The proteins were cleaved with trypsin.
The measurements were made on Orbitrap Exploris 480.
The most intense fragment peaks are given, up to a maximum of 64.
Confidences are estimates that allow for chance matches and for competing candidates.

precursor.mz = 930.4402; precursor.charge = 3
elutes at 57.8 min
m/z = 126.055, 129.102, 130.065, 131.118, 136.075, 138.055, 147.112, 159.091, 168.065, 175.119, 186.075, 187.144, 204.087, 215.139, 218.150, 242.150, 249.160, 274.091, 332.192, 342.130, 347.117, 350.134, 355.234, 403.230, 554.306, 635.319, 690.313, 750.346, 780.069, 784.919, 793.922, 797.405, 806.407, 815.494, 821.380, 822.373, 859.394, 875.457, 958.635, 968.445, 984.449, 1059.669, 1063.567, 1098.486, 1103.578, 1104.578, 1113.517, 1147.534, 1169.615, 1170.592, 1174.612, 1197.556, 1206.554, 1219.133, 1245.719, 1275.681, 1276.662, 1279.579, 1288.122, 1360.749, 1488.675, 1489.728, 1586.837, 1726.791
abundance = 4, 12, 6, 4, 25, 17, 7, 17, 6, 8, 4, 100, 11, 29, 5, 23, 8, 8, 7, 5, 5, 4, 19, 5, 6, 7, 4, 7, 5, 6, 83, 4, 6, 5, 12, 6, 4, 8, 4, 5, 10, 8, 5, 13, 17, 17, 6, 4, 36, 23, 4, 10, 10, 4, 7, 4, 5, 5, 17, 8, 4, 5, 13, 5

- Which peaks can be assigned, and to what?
  y1-H2O 129.10; Imm-Y 136.08; y1 147.11; a2 187.14; b2 215.14; y2 218.15; y3 332.19; int. YGE 350.13; y4 403.23; y6 635.32; y7 750.35; y8 821.38; y9 984.45; y10 1098.49; y19^2 1113.52; y11 1197.56; y21^2 1206.55; y22-NH3^2 1279.58; y13 1488.68; y15 1726.79

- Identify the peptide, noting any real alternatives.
  TIYGEEEIKHTYQVNYADMTANAK (confidence 99%)

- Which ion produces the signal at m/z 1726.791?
  Peak at m/z 1726.791, assigned y15: the last 15 residues (HTYQVNYADMTANAK), charge 1+.

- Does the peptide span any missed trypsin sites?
  Yes, 1: after K9.